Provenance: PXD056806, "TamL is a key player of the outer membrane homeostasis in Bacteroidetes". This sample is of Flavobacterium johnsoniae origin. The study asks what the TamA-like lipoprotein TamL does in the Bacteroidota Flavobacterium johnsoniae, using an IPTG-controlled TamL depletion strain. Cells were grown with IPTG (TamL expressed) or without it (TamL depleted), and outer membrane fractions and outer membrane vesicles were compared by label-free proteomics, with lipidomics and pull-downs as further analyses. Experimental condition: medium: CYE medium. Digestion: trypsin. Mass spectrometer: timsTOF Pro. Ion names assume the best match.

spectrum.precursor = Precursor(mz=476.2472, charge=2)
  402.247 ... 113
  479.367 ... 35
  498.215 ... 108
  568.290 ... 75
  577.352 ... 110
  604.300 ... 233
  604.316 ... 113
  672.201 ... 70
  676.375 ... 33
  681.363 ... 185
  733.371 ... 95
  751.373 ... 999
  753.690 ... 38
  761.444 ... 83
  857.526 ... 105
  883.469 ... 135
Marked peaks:
402.247 → y3 +NIR
604.300 → y5 +SD
751.373 → y6 +F
733.371 → y6-H2O
First choice: SLFSDNIR [0.90]
Modified residues: none
Molecular formula: C41H66N12O14
Explained intensity: 57%
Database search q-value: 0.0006
Precursor neutral mass: 950.480 Da
Residues whose order the peaks leave open: S1-L2, S4-D5, N6-R8